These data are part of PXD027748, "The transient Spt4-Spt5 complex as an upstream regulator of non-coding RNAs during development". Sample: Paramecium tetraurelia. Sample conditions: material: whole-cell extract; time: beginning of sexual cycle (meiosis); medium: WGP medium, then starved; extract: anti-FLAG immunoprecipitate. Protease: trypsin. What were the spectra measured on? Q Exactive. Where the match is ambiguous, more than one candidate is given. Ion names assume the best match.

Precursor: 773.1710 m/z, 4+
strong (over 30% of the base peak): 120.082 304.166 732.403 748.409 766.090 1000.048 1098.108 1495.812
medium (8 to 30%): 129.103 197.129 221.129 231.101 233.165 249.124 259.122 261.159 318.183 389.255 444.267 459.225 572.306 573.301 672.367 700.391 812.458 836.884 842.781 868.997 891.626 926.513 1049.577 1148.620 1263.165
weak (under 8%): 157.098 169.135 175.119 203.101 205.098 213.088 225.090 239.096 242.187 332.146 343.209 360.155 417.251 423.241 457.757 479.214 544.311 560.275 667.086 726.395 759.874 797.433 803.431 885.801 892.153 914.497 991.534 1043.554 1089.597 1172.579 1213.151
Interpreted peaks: 1098.108 y(19)^2 | 120.082 F immonium | 732.403 y(19)^3 | 1495.812 y(13) | 304.166 b(3) | 748.409 y(13)^2 | 766.090 y(20)^3 | 1000.048 y(17)^2 | 672.367 y(6) | 1148.620 y(20)^2 | 233.165 internal-FI-CO | 129.103 a(2) | 573.301 y(5) | 459.225 internal-PVFD | 812.458 y(14)^2 | 868.997 y(15)^2 | 389.255 a(4) | 842.781 y(22)^3 | 926.513 y(16)^2 | 249.124 internal-FT | 1049.577 y(18)^2 | 318.183 internal-GFI | 261.159 internal-FI | 197.129 internal-PV | 221.129 internal-FT-CO | 572.306 internal-PVFDL | 1172.579 y(10) | 1043.554 y(9) | 169.135 internal-PV-CO | 479.214 internal-FTET | 1213.151 y(21)^2 | 417.251 b(4) | 914.497 y(8) | 343.209 y(3) | 242.187 internal-LK | 332.146 internal-TET | 205.098 internal-GF | 991.534 y(17)-NH3^2 | 157.098 b(2) | 457.757 y(8)^2 | 1089.597 y(19)-NH3^2 | 175.119 y(1)
Matches:
1. VGFIFTETPVFDLKPIIEENKVETPAR, confident, 99%
Modified residues: none | Elemental formula: C144H225N33O42 | Bonds covered: 20 of 26 | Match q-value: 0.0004 | Taxon: Paramecium tetraurelia | Neutral mass: 3088.655 Da | Order taken from the database: V1-G2, P15-I17, N20-K21, E23-T24, P25-A26